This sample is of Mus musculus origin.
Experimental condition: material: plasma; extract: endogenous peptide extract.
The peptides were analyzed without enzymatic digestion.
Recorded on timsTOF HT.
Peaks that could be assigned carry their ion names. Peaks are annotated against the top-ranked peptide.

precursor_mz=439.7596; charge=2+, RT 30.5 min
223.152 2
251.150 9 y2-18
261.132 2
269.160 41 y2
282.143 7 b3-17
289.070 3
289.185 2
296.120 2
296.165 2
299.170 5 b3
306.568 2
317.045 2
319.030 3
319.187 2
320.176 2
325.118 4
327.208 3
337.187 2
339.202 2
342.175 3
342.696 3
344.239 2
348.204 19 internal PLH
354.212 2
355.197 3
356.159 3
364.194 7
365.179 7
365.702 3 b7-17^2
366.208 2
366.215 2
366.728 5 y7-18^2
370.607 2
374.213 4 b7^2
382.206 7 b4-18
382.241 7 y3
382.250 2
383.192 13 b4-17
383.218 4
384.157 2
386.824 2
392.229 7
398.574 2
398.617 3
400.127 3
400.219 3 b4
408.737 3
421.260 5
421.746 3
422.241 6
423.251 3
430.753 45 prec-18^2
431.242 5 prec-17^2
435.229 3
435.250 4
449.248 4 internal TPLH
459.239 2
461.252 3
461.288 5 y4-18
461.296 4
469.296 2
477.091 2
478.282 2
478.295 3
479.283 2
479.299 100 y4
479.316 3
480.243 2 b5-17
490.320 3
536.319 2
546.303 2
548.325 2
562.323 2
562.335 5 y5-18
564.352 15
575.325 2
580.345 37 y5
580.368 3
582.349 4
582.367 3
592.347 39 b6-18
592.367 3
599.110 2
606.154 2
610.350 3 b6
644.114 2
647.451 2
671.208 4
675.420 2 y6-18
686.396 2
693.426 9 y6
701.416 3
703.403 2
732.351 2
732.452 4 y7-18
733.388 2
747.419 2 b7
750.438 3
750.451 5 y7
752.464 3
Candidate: QGLTPLHL
Confidence: 0.99
Mods: none; Elemental formula: C40H67N11O11; Calculated monoisotopic mass: 877.5022 Da; Error: +2.8 ppm; Bond coverage: 7 of 7; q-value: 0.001; From protein: 85/88 kDa calcium-independent phospholipase A2 (Pla2g6, P97819); Position in protein: 219-226